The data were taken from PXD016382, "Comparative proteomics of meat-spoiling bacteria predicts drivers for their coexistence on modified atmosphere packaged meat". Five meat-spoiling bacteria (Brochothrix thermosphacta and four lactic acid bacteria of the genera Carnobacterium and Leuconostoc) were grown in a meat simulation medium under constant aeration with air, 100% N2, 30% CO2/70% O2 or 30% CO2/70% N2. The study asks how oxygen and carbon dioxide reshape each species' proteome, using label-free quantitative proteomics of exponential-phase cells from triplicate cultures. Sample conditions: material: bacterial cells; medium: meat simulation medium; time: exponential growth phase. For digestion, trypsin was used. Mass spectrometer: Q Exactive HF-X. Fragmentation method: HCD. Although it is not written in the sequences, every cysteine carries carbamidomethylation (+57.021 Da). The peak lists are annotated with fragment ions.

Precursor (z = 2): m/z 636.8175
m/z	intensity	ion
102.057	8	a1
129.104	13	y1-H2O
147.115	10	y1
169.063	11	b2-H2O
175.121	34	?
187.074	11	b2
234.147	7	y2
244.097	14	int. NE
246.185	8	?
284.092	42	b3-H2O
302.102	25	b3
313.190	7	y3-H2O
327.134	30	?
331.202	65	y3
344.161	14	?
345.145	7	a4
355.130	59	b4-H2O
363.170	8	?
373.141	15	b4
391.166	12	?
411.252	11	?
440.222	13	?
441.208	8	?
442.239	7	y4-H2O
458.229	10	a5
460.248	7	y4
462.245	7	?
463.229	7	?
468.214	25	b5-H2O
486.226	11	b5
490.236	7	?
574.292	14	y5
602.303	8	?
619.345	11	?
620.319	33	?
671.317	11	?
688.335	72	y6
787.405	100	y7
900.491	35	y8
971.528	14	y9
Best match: EGDALVNNEPSK
Probability: 99%
Mods: none
Calculated mass: 1271.5994 Da
Error: +16.6 ppm
Share of listed intensity explained: 73%
Bonds covered: 10 of 11
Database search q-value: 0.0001
Source protein: Pseudouridine synthase (RAK27_04640, A0AAW9JMW6)
Organism: Carnobacterium maltaromaticum
Neutral mass: 1271.620 Da
Residues whose order the peaks leave open: E1-G2